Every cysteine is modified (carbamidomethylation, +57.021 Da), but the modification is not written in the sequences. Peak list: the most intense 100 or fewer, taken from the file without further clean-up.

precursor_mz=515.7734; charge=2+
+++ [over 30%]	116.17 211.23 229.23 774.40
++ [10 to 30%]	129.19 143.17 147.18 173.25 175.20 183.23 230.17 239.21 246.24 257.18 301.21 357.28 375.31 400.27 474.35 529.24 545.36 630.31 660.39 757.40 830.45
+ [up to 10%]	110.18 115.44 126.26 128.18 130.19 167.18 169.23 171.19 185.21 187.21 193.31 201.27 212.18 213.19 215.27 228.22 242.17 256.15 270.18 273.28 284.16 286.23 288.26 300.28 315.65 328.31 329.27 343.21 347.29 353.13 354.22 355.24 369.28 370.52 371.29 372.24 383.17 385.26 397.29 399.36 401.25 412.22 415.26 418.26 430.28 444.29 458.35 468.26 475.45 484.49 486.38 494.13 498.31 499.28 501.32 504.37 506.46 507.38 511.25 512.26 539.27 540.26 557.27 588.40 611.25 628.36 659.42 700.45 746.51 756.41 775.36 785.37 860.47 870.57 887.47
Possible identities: {"[Acetyl]-TLNDAVEVK": 0.80, "something else": 0.20}
Ion assignments: 229.23 [a2]; 774.40 [y7]; 116.17 [a1]; 660.39 [y6]; 246.24 [y2]; 545.36 [y5]; 239.21 [b2-H2O]; 375.31 [y3]; 147.18 [y1]; 357.28 [y3-H2O]; 474.35 [y4]; 757.40 [y7-NH3 or a7]; 257.18 [b2]; 129.19 [y1-H2O]; 775.36 [y7 13C]; 887.47 [y8]; 228.22 [y2-H2O]; 785.37 [b7]; 468.26 [b4-H2O]; 475.45 [y4 13C]; 557.27 [b5]; 539.27 [b5-H2O]; 371.29 [b3]; 343.21 [a3]; 354.22 [b3-NH3]; 756.41 [y7-H2O]; 353.13 [b3-H2O]

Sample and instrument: Sample conditions: organism: Salmonella enterica serovar Typhimurium; material: cells; medium: M9CA medium with glucose. Peptides were generated by digestion with trypsin. Analysis was carried out on Orbitrap Fusion Lumos. Fragment masses are of low resolution, good to about 0.5 m/z.